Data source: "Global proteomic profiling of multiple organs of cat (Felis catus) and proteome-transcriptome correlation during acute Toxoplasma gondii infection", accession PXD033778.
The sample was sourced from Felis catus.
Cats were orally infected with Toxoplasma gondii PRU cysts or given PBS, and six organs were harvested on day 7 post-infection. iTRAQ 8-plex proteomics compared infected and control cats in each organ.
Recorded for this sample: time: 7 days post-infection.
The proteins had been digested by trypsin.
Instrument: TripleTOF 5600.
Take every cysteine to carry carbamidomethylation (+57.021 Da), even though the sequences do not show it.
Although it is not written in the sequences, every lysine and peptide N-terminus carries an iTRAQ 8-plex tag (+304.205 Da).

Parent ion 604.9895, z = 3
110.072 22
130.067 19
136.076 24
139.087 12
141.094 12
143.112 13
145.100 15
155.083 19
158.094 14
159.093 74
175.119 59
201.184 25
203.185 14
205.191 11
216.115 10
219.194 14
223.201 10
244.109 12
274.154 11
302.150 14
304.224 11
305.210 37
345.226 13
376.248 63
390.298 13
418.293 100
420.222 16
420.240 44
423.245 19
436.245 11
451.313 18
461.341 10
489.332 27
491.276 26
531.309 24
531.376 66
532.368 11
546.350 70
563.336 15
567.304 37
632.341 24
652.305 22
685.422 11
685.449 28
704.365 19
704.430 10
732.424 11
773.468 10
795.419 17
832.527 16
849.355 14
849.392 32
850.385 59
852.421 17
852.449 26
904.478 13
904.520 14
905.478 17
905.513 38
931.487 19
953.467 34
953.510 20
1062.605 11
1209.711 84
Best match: ALGWQTGYTWGLR
Posterior probability: 0.90
Lower-ranked matches: none
Precursor mass error: -8.8 ppm
Explained intensity: 33%
Backbone bonds with an ion: 11 of 12
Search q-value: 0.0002
Measured neutral mass: 1811.947 Da
Residues the ladder does not order: G11-L12
Peaks accounted for:
110.072 22 n/a
130.067 19 n/a
136.076 24 Y immonium
139.087 12 n/a
141.094 12 n/a
143.112 13 n/a
145.100 15 n/a
155.083 19 n/a
158.094 14 y1-NH3
159.093 74 W immonium
175.119 59 y1
201.184 25 n/a
203.185 14 n/a
205.191 11 n/a
216.115 10 n/a
219.194 14 n/a
223.201 10 n/a
244.109 12 n/a
274.154 11 n/a
302.150 14 n/a
304.224 11 n/a
305.210 37 intact tag
345.226 13 y3
376.248 63 b1
390.298 13 n/a
418.293 100 n/a
420.222 16 n/a
420.240 44 n/a
423.245 19 n/a
436.245 11 n/a
451.313 18 n/a
461.341 10 a2
489.332 27 b2
491.276 26 n/a
531.309 24 y4
531.376 66 n/a
532.368 11 n/a
546.350 70 b3
563.336 15 n/a
567.304 37 n/a
632.341 24 y5
652.305 22 n/a
685.422 11 n/a
685.449 28 n/a
704.365 19 n/a
704.430 10 n/a
732.424 11 b4
773.468 10 n/a
795.419 17 y6
832.527 16 n/a
849.355 14 n/a
849.392 32 n/a
850.385 59 n/a
852.421 17 n/a
852.449 26 y7
904.478 13 n/a
904.520 14 n/a
905.478 17 n/a
905.513 38 n/a
931.487 19 n/a
953.467 34 y8
953.510 20 n/a
1062.605 11 n/a
1209.711 84 n/a